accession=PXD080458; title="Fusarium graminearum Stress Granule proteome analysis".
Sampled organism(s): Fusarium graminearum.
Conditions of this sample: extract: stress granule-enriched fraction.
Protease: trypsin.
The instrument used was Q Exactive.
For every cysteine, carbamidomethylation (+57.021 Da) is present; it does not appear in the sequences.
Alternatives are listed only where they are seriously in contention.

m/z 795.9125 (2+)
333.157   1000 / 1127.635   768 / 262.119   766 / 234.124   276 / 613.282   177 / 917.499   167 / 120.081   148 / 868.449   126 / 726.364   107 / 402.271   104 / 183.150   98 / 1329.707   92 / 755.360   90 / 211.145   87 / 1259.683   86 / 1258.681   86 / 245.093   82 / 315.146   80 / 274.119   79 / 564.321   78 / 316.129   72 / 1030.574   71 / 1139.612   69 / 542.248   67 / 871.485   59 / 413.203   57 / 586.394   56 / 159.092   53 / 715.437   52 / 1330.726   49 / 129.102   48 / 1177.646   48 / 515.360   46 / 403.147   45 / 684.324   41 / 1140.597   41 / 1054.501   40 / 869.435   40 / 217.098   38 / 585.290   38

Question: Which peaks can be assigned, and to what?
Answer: y4 (402.271); y5 +I (515.360); y6 +A (586.394); y7 +E (715.437); y9 +SD (917.499); y10 +I (1030.574); y11 +P (1127.635); y11(2+) (564.321); y12 +M (1258.681); y13 +A (1329.707); b2 +NF (262.119); b3 +A (333.157); y1-H2O (129.102); b2-NH3 (245.093); b3-H2O (315.146); b3-NH3 (316.129); a2 (234.124); internal PI-CO (183.150); internal PI (211.145); internal SDEA (403.147); internal PISD (413.203); internal PISDE (542.248); internal PISDEA (613.282); Imm-F (120.081); y12 iso1 (1259.683)

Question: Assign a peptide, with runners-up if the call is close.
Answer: NFAMPISDEAIAALK
Certainty: very high
Also possible: none

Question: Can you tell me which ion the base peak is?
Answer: m/z 333.157 is assigned as b3, that is, the first 3 residues (NFA), charge 1+.